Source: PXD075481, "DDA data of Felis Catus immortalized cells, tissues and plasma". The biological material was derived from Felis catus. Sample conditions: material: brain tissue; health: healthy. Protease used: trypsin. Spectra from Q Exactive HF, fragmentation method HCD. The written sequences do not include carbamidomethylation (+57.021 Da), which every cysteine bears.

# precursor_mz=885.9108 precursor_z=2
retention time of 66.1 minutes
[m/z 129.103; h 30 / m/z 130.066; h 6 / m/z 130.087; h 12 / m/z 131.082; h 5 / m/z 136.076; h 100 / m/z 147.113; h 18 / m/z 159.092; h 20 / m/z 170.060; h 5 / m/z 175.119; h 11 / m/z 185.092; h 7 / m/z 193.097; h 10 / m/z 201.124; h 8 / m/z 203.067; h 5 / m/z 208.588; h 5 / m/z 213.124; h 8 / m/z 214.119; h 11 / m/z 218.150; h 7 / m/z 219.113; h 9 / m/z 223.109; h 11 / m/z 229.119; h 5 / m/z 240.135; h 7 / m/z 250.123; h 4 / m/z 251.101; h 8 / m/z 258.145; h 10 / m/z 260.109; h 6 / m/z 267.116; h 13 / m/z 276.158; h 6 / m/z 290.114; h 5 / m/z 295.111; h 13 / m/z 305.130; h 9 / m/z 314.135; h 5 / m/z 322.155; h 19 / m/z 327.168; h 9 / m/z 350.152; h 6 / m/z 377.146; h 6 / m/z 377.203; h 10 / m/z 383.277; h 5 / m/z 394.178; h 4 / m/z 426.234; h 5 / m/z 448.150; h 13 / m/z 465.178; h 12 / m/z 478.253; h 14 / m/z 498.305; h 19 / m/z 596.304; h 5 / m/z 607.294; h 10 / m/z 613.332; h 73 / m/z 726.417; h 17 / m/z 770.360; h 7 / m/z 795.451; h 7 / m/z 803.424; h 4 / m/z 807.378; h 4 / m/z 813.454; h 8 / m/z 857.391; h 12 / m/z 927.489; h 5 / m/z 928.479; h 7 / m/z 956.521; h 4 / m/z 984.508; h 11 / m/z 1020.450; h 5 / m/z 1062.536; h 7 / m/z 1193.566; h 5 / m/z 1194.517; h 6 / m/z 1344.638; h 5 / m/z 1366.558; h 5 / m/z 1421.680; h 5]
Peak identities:
mz,ion
129.103,y1-18
130.087,y1-17
136.076,immonium Y
147.113,y1
159.092,immonium W
201.124,y2-17
218.150,y2
322.155,a2
350.152,b2
465.178,b3
803.424,y7
1062.536,y9
1193.566,y10
1421.680,y12
Call: WYDLMMQNKDDLAK
Match confidence: 0.99
Modified residues: none
Protein's organism: Felis catus
Residues the ladder does not order: W1-Y2, M6-Q7, N8-L12